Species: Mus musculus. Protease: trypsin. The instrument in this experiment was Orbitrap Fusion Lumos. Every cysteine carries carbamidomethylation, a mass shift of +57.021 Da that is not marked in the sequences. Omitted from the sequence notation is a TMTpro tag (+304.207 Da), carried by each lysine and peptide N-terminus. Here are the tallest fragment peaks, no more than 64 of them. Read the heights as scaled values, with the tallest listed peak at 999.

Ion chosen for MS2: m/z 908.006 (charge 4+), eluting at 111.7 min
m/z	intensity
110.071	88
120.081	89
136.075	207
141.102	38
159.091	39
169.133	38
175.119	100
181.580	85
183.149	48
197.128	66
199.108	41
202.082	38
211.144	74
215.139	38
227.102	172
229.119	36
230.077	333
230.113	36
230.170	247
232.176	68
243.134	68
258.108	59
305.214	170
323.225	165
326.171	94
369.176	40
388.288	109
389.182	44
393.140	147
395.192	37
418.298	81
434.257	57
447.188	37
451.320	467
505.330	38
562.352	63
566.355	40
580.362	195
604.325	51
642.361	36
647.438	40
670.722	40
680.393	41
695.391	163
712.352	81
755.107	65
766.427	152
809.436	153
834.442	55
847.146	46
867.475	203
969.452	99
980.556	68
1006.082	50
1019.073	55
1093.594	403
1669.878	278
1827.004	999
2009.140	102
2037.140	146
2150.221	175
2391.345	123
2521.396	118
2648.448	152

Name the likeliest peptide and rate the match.
SSRPVFDWKDPLILEEQLTADEK
Probability: 99%

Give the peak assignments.
b_10+ at 1827.00; y_1+ at 451.32; b_7+ at 1093.59; y_5+ at 867.48; y_2+ at 580.36; b_13+ at 2150.22; whole tag at 305.21; y_3+ at 695.39; y_4+ at 766.43; b_12+ at 2037.14; b_16+ at 2521.40; a_12+ at 2009.14; int DPL at 326.17; Imm-F at 120.08; int PL at 211.14; y_6+ at 980.56; int LE at 243.13; int PV at 197.13; b_14+++ at 755.11; y_2-H2O+ at 562.35; int EQ at 258.11; b_12++ at 1019.07; int PL-CO at 183.15; int PLILE at 566.36; Imm-W at 159.09; int LT at 215.14; int PV-CO at 169.13; int EQ-CO at 230.11

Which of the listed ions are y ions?
y1, y2, y3, y4, y5 and y6.